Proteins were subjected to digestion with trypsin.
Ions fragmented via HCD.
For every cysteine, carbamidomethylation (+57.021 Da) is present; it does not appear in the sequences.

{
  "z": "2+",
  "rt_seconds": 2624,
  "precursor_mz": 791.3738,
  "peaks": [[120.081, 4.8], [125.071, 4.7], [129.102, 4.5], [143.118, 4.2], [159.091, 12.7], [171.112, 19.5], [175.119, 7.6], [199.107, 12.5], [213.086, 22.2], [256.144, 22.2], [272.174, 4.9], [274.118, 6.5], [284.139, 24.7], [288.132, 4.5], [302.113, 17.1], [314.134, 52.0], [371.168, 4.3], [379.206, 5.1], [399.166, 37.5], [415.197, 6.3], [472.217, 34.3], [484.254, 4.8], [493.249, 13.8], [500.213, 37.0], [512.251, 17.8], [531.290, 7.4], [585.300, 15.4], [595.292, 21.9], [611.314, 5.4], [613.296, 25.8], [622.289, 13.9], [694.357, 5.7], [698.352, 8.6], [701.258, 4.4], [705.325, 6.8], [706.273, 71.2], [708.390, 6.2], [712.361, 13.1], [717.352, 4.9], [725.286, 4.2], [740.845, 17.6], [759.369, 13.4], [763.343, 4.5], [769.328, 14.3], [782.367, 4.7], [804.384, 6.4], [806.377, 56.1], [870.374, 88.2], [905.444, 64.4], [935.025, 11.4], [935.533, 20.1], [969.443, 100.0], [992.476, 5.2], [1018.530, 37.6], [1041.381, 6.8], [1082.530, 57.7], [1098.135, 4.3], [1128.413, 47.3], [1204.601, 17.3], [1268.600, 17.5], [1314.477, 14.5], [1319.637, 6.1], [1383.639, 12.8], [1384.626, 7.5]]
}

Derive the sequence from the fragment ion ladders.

With a charge of 2+, the precursor at m/z 791.3738 amounts to 1580.733 Da as a neutral molecule.

From a start of water plus a proton (19.018), the y ions read from the C-terminal end:
y1 175.119: +156.101 = R
y3 379.206: +204.087 = tentatively F + G, order unknown
y4 493.249: +114.043 = N
y5 622.289: +129.040 = E
y6 769.328: +147.039 = M(+15.99)
y7 870.374: +101.046 = T
y8 969.443: +99.069 = V
y9 1082.530: +113.087 = L/I
y10 1268.600: +186.070 = W
y11 1383.639: +115.039 = D
Gap between the last y ion and the whole peptide (MH+): 198.10 = tentatively P + T, order unknown

b series from the N-terminal end, starting value H+ (1.007):
b2 199.107: +198.100 = tentatively P + T, order unknown
b3 314.134: +115.027 = D
b4 500.213: +186.079 = W
b5 613.296: +113.083 = L/I
b6 712.361: +99.065 = V

That gives [gap 198.100]DWLVTM[Oxidation]EN[gap 204.087]R; these steps do not settle the rest. Mass does not tell L from I, so L stands for either.

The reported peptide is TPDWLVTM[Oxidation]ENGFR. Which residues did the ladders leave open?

Gap 198.100 -> TP (198.100)
Gap 204.087 -> GF (204.090)
Total: 1580.729 Da calculated, 1580.733 Da from the precursor.

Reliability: 0.99
Assignments: 120.081 [imm F] | 159.091 [imm W] | 171.112 [a2+] | 175.119 [y1+] | 199.107 [b2+] | 213.086 [internal PD] | 274.118 [internal DW-CO] | 302.113 [internal DW] | 314.134 [b3+] | 379.206 [y3+] | 399.166 [internal PDW] | 415.197 [internal DWL] | 472.217 [a4+] | 493.249 [y4+] | 500.213 [b4+] | 512.251 [internal PDWL] | 585.300 [a5+] | 595.292 [b5-H2O+] | 611.314 [internal PDWLV] | 613.296 [b5+] | 622.289 [y5+] | 694.357 [b6-H2O+] | 705.325 [y6-CH4SO+] | 712.361 [b6+] | 740.845 [y12++] | 759.369 [precursor-CH4SO++] | 769.328 [y6+] | 782.367 [precursor-H2O++] | 806.377 [y7-CH4SO+] | 870.374 [y7+] | 905.444 [y8-CH4SO+] | 969.443 [y8+] | 1018.530 [y9-CH4SO+] | 1082.530 [y9+] | 1204.601 [y10-CH4SO+] | 1268.600 [y10+] | 1319.637 [y11-CH4SO+] | 1383.639 [y11+]